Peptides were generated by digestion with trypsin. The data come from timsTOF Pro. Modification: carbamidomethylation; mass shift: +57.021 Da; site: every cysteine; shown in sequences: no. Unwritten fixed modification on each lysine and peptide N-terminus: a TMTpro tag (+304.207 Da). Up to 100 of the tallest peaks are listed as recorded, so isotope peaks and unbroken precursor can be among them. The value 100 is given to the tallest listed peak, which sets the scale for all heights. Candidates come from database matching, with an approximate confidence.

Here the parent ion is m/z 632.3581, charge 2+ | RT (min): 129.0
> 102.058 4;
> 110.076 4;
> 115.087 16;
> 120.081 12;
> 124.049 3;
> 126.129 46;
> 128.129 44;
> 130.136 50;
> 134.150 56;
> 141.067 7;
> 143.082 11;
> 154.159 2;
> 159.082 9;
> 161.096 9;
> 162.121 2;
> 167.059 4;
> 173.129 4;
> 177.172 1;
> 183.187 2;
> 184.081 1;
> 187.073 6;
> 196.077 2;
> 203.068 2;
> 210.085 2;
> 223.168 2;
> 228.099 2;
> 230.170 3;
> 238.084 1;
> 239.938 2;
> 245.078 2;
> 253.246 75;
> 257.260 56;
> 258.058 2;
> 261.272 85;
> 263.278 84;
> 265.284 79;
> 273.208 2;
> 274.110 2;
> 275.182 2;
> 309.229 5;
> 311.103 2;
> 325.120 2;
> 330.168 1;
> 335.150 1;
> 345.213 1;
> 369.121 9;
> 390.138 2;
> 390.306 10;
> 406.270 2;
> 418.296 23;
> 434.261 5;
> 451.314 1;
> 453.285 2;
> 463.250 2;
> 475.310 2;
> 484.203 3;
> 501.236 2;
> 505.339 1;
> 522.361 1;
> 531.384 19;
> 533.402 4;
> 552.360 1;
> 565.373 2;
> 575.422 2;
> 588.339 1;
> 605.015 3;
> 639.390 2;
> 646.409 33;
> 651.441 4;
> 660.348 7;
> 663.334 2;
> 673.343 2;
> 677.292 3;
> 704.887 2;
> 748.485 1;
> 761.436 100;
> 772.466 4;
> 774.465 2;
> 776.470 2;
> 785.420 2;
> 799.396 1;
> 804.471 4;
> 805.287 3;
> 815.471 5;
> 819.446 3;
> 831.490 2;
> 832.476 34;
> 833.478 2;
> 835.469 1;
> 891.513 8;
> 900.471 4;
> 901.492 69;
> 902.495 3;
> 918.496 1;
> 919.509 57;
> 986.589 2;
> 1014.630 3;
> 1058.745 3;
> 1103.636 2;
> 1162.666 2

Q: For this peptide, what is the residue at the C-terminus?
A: Alanine, symbol A.

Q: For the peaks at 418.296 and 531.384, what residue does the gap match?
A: A gap of 113.088 fits leucine or isoleucine (L/I), residue mass 113.084.

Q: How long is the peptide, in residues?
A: It has 10 residues.

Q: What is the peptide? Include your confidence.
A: LLDDASIAAA, probability 99%

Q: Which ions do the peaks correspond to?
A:
761.436 b4
901.492 b6-H2O
919.509 b6
134.150 reporter ion
130.136 reporter ion
126.129 reporter ion
128.129 reporter ion
832.476 b5
646.409 b3
418.296 b1
531.384 b2
143.082 y2-H2O
390.306 a1
891.513 a6
902.495 b6-H2O iso1
833.478 b5 iso1
1103.636 b8
345.213 y4

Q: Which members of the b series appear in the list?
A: b1, b2, b3, b4, b5, b6 and b8.

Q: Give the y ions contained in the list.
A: y4.